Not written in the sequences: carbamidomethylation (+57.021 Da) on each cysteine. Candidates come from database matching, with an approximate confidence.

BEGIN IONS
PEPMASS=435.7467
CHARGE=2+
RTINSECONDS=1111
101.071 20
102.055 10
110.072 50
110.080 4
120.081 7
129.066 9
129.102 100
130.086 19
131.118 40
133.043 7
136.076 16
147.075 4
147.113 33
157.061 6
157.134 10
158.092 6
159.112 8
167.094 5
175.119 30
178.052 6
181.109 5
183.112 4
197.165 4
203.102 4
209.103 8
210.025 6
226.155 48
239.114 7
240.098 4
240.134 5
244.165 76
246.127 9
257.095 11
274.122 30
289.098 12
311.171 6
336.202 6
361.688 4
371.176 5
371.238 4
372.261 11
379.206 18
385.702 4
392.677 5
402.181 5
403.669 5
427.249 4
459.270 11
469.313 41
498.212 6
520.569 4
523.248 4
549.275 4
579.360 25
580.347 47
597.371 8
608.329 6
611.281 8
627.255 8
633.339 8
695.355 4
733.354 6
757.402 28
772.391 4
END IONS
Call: LCQPKPK [0.99]
Modifications: only the fixed ones
Formula: C38H67N11O10S
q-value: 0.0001
Labelled peaks: 101.07: imm(Q), 129.10: y1-H2O+, 130.09: y1-NH3+, 133.04: imm(C(cam)), 147.11: y1+, 226.16: y2-H2O+, 244.17: y2+, 246.13: a2+, 274.12: b2+, 372.26: y3+, 379.21: y6++, 402.18: b3+, 469.31: y4+, 580.35: y5-NH3+, 597.37: y5+, 757.40: y6+

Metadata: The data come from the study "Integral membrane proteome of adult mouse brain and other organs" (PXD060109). Material from Mus musculus was analysed. Experimental condition: genotype: wild type; material: intestine; extract: integral membrane fraction (carbonate-extracted); time: adult. Digestion of the proteins employed trypsin.